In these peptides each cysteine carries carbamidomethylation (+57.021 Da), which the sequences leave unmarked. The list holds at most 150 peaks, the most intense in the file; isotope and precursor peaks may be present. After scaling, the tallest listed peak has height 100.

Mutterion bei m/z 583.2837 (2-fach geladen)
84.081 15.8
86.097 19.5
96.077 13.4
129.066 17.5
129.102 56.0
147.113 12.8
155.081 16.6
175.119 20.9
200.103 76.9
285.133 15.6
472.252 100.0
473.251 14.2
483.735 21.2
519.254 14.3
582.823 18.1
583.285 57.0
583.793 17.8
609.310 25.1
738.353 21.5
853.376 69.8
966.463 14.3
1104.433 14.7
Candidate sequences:
* GAALDEHPAER: very high
Modifications: none | Monoisotopic mass: 1164.5523 Da | Mass error: +0.4 ppm | From protein: SigH putative RNA polymerase sigma factor (sigH, Q0RD56) | Taxon: Frankia alni | Measured neutral mass: 1164.553 Da | Order not fixed by the main ion series: G1-A2, P8-E10
Peaks accounted for: 472.252 -> y4, 200.103 -> b3, 853.376 -> y7, 583.285 -> prec^2+, 609.310 -> y5, 738.353 -> y6, 483.735 -> y8^2+, 175.119 -> y1, 86.097 -> immonium L/I, 129.066 -> b2, 519.254 -> y9^2+, 966.463 -> y8

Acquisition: Sample species: Frankia alni. Sample details: strain: ACN14a. The digesting enzyme was trypsin. Data were collected on Q Exactive HF.